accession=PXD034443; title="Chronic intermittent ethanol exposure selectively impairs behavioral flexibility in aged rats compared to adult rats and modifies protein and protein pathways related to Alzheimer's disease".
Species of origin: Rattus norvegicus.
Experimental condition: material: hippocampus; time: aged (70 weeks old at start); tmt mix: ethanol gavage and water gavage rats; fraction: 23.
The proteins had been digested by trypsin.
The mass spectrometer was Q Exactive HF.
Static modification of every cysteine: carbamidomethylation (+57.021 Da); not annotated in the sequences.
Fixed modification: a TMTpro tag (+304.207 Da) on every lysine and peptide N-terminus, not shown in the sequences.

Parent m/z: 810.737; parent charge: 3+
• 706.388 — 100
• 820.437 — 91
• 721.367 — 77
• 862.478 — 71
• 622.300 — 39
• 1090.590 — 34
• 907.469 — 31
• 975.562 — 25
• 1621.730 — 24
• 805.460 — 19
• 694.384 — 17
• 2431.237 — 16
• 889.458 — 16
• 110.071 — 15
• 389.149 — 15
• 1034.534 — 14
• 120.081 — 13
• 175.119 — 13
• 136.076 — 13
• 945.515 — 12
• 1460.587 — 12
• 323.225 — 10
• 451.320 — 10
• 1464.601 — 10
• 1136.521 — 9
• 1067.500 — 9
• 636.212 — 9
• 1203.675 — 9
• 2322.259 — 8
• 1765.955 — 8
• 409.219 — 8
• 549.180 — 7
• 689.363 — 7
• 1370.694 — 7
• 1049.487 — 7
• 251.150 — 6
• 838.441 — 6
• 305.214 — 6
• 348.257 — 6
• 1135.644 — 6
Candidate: SDDVVSCCLDLGVPSISFR (prob. 0.99)
Modified residues: only the fixed ones
Calculated mass: 2429.1891 Da
Explained intensity: 73%
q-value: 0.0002
Neutral mass: 2429.189 Da
Order not shown by the fragments: S1-D3, P14-I16, S17-F18
Identified fragments:
- imm. F, 120.081
- y1, 175.119
- whole tag, 305.214
- internal CLD, 389.149
- y3, 409.219
- internal CCLD, 549.180
- b3, 622.300
- y6-NH3, 689.363
- y6, 706.388
- b4, 721.367
- y7, 805.460
- b5, 820.437
- y8, 862.478
- b6-H2O, 889.458
- b6, 907.469
- y9, 975.562
- b7-H2O, 1049.487
- b7, 1067.500
- y10, 1090.590
- y11, 1203.675